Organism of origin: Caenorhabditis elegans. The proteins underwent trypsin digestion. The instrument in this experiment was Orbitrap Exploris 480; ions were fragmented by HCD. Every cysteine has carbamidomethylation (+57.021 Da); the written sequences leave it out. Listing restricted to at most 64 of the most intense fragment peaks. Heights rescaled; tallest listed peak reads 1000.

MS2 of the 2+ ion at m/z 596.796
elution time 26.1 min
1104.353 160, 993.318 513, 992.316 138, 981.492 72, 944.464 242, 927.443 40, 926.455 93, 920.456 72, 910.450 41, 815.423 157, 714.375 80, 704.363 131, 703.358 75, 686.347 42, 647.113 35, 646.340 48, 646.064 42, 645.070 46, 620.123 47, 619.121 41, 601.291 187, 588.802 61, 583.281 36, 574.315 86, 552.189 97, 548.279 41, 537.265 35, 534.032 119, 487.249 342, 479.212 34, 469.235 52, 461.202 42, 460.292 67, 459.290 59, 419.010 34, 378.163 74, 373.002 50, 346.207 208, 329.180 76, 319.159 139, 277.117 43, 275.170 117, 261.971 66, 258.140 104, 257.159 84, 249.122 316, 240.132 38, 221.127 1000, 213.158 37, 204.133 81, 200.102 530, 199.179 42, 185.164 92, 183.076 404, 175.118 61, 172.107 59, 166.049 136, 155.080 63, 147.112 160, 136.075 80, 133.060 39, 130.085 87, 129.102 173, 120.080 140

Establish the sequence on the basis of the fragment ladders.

With a charge of 2+, the precursor at m/z 596.796 amounts to 1191.577 Da as a neutral molecule.

From a start of water plus a proton (19.018), the y ions read from the C-terminal end:
y1 147.112: +128.094 = K
y2 204.133: +57.021 = G
y3 319.159: +115.026 = maybe D
y5 487.249: +168.090 = possibly A + P
y6 601.291: +114.042 = N
y7 714.375: +113.084 = L/I
y8 815.423: +101.048 = T
y9 944.464: +129.041 = E
Beyond the last y ion, up to the whole peptide (MH+): 248.12 = possibly F + T

Here is the b series, read from the N-terminus and starting from a proton (1.007):
b2 249.122: +248.115 = possibly F + T
b3 378.163: +129.041 = E
b4 479.212: +101.049 = T

Result: <gap 248.115>ETLN<gap 168.090><gap 115.026>GK, incomplete where a mass is shown. Leu and Ile weigh the same, so both are written L.

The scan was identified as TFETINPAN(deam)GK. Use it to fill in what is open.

- TF: calculated 248.116, observed 248.115
- PA: calculated 168.090, observed 168.090
- N(deam): calculated 115.027, observed 115.026
The whole peptide comes to 1191.577 Da, against 1191.577 measured.

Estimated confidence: firm
Peak labels: 147.112 -> y1, 204.133 -> y2, 319.159 -> y3, 487.249 -> y5, 601.291 -> y6, 714.375 -> y7, 815.423 -> y8, 944.464 -> y9, 249.122 -> b2, 378.163 -> b3, 479.212 -> b4, 129.102 -> y1-H2O, 130.085 -> y1-NH3, 926.455 -> y9-H2O, 927.443 -> y9-NH3, 537.265 -> y10-H2O^2, 461.202 -> b4-H2O, 221.127 -> a2, 277.117 -> internal-FE, 329.180 -> internal-TIN, 120.080 -> immonium F